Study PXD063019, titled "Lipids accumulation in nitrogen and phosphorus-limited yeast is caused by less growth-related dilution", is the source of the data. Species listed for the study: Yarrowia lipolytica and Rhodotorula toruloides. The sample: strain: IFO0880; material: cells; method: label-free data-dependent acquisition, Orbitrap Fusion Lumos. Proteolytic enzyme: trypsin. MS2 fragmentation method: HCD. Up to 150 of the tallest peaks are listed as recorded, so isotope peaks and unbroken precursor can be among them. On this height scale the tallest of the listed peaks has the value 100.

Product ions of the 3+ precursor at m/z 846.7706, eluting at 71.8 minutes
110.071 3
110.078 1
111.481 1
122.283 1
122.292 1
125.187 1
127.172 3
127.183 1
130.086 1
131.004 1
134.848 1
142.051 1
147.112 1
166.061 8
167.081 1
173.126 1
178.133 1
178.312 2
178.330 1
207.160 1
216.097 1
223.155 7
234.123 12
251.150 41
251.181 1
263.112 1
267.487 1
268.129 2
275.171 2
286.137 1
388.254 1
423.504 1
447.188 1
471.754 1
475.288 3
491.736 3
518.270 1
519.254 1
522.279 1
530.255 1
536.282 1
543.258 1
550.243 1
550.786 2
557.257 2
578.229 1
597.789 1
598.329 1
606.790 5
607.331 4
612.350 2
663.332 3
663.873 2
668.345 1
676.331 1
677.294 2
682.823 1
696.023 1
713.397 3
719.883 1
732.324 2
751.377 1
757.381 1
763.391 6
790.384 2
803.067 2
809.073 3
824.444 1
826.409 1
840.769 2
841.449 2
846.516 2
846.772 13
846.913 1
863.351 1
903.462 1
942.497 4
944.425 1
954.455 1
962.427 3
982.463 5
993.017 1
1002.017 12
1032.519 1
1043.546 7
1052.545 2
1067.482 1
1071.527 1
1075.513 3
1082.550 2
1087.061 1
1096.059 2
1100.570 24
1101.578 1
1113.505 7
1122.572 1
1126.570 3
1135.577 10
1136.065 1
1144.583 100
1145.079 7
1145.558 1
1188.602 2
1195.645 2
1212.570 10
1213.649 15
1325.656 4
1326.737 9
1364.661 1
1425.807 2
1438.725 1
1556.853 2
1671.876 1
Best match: LHPSTPFSDMVILGTTQTHSLGAK (99%)
Modified residues: none
Precursor mass error: -1.9 ppm
Matched intensity: 81%
Bond coverage: 20 of 23
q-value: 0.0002
Precursor neutral mass: 2537.290 Da
Residues the ladder does not order: P6-S8, G22-A23
What each peak is:
147.112: y1
275.171: y3
388.254: y4
475.288: y5
612.350: y6
713.397: y7
841.449: y8
942.497: y9
471.754: y9++
1043.546: y10
522.279: y10++
1100.570: y11
550.786: y11++
1213.649: y12
607.331: y12++
1326.737: y13
663.873: y13++
1425.807: y14
1556.853: y15
1671.876: y16
1002.017: y19++
1052.545: y20++
1096.059: y21++
1144.583: y22++
763.391: y22+++
809.073: y23+++
251.150: b2
536.282: b5
982.463: b9
491.736: b9++
1113.505: b10
557.257: b10++
1212.570: b11
606.790: b11++
1325.656: b12
663.332: b12++
1032.519: b19++
130.086: y1-NH3
1082.550: y11-H2O
1195.645: y12-H2O
598.329: y12-H2O++
993.017: y19-H2O++
1087.061: y21-H2O++
1135.577: y22-H2O++
1136.065: y22-NH3++
518.270: b5-H2O
597.789: b11-H2O++
223.155: a2
840.769: precursor-H2O+++
846.772: precursor+++
447.188: PFSD internal
578.229: PFSDM internal
677.294: PFSDMV internal
110.071: H immonium
1101.578: y11 isotope
1145.079: y22++ isotope